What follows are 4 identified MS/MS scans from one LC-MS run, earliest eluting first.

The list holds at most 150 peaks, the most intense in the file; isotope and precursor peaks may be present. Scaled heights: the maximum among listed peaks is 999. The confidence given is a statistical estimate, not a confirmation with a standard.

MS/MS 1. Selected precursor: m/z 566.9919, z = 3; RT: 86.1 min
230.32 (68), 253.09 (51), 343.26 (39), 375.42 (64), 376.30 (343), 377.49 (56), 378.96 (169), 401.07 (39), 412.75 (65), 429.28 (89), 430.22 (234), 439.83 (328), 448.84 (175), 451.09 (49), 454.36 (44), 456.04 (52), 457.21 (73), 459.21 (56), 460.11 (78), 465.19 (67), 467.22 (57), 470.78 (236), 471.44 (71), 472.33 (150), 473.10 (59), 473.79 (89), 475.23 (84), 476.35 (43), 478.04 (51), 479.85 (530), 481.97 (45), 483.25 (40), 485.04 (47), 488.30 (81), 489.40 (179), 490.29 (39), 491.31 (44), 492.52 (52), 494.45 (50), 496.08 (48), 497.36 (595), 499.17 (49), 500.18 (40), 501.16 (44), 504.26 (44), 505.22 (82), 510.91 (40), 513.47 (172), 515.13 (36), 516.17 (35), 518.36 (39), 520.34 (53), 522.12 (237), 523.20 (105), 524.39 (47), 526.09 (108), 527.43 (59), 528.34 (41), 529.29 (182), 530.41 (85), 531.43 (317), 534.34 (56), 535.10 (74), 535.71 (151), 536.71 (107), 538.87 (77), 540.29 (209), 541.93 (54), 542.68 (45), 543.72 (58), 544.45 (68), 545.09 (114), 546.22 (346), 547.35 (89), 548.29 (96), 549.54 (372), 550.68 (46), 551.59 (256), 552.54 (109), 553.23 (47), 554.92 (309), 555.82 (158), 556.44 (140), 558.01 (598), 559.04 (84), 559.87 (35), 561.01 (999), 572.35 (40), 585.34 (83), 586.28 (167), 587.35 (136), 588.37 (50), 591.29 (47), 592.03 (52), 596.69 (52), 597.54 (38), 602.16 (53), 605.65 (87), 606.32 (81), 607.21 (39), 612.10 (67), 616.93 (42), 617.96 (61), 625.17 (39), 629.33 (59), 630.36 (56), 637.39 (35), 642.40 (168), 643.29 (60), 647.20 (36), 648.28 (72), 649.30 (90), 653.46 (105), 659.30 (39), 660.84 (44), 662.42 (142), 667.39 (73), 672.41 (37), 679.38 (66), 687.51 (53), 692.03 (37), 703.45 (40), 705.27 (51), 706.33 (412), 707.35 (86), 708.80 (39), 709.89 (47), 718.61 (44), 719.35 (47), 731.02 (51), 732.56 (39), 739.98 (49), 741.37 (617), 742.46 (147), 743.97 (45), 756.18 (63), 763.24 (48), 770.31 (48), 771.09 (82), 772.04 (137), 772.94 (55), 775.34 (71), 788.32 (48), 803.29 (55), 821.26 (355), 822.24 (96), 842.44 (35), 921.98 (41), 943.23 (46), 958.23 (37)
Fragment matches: y1 (376.30), y2 (489.40), y3 (649.30), y4 (706.33), y5 (821.26), y6++ (479.85), y8++ (586.28), b1 (343.26), b4 (642.40), b5 (741.37), b6++ (439.83), b7++ (497.36), b8++ (526.09), b9++ (605.65), b10++ (662.42), y2-NH3 (472.33), b10-H2O++ (653.46), b3 or y7++ (529.29), prec-H2O+++ (561.01), y1 isotope (377.49), y2 isotope (490.29), b4 isotope (643.29), y4 isotope (707.35), b5 isotope (742.46), y5 isotope (822.24)
Top hit: (tmt)-LGELVHN(deam)GC(cam)IK(tmt) (very strong, 99%)
Calculated mass: 1697.9540 Da

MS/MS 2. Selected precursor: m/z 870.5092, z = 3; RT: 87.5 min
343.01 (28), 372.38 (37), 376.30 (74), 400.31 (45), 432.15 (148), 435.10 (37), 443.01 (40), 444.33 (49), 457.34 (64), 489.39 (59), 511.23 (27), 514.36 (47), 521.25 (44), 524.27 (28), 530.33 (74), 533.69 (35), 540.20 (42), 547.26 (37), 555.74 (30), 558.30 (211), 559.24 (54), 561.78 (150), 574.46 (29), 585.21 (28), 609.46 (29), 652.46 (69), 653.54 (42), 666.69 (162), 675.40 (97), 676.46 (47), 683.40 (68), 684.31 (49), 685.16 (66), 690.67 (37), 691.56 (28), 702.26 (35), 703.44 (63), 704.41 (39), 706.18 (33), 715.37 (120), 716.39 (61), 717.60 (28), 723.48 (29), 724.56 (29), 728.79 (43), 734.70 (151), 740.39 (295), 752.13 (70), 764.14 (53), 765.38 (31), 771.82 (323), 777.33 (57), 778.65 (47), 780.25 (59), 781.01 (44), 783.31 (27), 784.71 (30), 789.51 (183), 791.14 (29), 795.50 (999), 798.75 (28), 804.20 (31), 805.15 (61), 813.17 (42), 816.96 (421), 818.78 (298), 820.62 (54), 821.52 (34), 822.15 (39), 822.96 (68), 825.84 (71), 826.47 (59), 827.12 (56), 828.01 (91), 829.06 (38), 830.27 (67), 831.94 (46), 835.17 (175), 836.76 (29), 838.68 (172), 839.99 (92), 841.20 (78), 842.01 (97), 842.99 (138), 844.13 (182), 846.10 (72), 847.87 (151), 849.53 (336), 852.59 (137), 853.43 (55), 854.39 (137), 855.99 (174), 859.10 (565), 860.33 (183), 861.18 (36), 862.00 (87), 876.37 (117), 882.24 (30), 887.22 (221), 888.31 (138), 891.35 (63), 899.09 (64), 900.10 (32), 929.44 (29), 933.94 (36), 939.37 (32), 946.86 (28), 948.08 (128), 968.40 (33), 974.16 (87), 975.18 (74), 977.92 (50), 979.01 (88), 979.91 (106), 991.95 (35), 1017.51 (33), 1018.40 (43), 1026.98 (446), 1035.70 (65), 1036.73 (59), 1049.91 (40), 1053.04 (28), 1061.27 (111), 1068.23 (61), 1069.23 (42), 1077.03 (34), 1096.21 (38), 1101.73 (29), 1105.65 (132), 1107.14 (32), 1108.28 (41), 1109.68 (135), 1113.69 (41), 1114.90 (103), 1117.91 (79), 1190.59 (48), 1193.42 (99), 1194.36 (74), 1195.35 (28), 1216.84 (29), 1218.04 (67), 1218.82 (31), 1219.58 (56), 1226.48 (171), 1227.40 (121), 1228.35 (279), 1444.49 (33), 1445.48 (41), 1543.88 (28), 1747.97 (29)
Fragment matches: y1 (376.30), y2 (489.39), y4 (715.37), y8++ (666.69), y10++ (771.82), y15++ (1026.98), y17++ (1105.65), b2 (400.31), b3 (457.34), b4 (558.30), b12++ (818.78), b13++ (876.37), b15++ (948.08), b17++ (1061.27), b7-NH3 (849.53), b4 isotope (559.24), y4 isotope (716.39)
Top hit: (tmt)-GIGTPPNTTPIK(tmt)N(deam)GSPEIK(tmt) (very strong, 98%)
Calculated mass: 2608.5045 Da

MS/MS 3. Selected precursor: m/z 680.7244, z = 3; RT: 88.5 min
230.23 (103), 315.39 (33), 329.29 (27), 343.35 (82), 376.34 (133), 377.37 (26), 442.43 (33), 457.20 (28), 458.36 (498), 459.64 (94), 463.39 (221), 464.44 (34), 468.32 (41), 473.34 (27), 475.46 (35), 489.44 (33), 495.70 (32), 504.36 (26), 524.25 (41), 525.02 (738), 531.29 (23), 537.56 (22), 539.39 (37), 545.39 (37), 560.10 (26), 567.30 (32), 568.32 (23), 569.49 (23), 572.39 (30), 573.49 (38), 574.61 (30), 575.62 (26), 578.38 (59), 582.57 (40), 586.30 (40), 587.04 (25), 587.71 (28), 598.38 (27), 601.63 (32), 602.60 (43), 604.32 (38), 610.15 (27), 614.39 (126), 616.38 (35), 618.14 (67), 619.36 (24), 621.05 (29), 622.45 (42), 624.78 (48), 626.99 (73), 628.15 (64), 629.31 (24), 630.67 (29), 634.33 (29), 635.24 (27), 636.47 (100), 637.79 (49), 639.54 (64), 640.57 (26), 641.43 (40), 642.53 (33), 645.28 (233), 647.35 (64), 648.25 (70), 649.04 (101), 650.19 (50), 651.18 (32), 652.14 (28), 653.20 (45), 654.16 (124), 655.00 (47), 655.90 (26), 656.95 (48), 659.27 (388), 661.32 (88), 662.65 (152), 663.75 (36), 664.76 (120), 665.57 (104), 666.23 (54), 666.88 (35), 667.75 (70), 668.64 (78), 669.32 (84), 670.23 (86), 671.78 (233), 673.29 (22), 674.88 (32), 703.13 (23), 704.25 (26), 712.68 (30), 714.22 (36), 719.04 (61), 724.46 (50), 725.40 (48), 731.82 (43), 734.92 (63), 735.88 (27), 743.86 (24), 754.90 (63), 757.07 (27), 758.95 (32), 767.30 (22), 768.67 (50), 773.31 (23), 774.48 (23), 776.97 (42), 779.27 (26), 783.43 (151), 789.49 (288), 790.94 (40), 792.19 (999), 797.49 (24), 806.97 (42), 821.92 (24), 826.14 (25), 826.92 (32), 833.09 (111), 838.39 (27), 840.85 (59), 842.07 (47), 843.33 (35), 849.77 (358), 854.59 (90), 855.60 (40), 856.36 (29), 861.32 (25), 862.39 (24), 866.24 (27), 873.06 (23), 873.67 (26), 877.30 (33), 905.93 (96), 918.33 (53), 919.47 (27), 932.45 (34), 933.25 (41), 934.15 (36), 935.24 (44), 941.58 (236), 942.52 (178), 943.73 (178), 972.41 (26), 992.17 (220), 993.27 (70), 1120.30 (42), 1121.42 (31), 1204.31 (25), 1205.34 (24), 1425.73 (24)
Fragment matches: y1 (376.34), y2 (463.39), y3 (578.38), y5++ (525.02), y8++ (661.32), y10++ (792.19), y11++ (849.77), b1 (343.35), b2 (458.36), b3 (572.39), b11++ (833.09), b10++ or b5-NH3 (789.49), y1 isotope (377.37), y2 isotope (464.44)
Top hit: (tmt)-IN(deam)NFSADIK(tmt)DSK(tmt) (strong, 90%) / (tmt)-INN(deam)FSADIK(tmt)DSK(tmt) (very weak, 5%)
Calculated mass: 2039.1508 Da

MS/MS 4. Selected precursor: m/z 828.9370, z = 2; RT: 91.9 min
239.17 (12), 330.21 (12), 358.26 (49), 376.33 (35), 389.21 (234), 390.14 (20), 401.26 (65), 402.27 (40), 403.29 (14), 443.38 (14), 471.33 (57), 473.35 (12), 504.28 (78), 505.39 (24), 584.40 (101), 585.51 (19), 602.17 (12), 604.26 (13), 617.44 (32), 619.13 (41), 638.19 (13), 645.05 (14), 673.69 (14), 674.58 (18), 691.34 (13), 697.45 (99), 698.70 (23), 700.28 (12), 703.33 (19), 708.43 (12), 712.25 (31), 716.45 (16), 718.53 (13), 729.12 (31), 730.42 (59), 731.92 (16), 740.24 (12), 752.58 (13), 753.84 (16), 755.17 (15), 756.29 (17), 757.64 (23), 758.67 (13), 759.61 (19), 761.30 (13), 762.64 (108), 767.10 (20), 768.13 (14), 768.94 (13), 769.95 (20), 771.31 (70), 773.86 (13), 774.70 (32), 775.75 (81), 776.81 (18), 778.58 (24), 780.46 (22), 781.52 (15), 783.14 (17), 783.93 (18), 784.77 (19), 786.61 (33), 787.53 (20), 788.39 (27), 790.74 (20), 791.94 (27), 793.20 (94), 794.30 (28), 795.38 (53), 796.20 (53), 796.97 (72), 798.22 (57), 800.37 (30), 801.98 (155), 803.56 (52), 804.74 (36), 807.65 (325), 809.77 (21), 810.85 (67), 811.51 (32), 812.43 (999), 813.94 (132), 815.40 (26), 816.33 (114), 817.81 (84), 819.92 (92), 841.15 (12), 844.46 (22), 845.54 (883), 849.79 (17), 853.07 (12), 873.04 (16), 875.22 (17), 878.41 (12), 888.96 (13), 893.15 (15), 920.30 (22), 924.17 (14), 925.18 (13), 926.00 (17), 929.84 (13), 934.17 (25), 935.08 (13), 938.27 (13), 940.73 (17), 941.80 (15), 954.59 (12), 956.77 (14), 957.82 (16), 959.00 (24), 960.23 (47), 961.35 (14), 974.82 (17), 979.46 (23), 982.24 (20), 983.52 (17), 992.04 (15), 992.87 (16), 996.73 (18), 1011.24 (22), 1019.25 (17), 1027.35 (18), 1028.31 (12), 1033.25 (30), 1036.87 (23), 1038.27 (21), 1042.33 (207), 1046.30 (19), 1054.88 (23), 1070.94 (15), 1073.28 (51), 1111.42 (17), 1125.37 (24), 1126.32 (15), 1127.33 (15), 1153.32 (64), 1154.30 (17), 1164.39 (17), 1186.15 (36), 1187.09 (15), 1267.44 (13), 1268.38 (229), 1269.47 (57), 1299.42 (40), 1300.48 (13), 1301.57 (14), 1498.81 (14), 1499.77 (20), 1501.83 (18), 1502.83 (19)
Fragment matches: y3 (389.21), y4 (504.28), y5 (619.13), y7 (845.54), y8 (960.23), b1 (358.26), b2 (471.33), b3 (584.40), b4 (697.45), b5 (812.43), b9 (1268.38), b11++ (762.64), y6-H2O (730.42), b5-NH3 (795.38), prec-H2O++ (819.92), y3 isotope (390.14), y4 isotope (505.39), b3 isotope (585.51), y8 isotope (961.35), b9 isotope (1269.47)
Top hit: (tmt)-QLLIDPEDDVRD (very strong, 99%)
Calculated mass: 1655.8569 Da

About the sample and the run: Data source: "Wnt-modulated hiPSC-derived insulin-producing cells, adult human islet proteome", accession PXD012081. The sample was sourced from Homo sapiens. Sample conditions: run type: fraction series; material: hiPSC-derived pancreatic endocrine cells and adult pancreatic islets (mixed in TMT pool); extract: basic pH reversed-phase peptide fraction. Proteolysis was carried out with trypsin. Precursors were fragmented using CID; instrument: Orbitrap Fusion. Fragments were measured at unit resolution, so match them within 0.5 m/z.